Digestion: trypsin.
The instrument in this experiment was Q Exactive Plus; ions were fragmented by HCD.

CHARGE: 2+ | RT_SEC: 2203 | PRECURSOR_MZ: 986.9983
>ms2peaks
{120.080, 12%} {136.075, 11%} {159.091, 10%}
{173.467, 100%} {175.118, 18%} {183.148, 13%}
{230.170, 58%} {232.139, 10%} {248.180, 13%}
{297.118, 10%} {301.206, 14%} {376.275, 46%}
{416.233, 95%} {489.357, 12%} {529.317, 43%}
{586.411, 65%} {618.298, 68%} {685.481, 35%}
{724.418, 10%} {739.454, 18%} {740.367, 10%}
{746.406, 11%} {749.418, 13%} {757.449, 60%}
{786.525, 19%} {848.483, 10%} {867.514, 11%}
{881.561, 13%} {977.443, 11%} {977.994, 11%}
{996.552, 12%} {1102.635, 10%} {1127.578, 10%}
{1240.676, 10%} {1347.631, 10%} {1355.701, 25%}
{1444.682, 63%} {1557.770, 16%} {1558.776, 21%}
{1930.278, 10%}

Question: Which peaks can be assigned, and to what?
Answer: y1 +R at 175.118; y2 +G at 232.139; y5 +WAE at 618.298; y8 +MLD at 977.443; y11 +LQE at 1347.631; y12 +P at 1444.682; y13 +L at 1557.770; b1 +(tmt)-A at 301.206; b2 +D at 416.233; b3 +L at 529.317; b5 +PL at 739.454; b6 +Q at 867.514; b7 +E at 996.552; b9 +ML at 1240.676; b10 +D at 1355.701; precursor-H2O^2 at 977.994; imm(W) at 159.091; cleaved tag at 230.170; y13+i at 1558.776

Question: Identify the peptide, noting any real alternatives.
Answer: (tmt)-ADLPLQEMLDWAEGR [confident]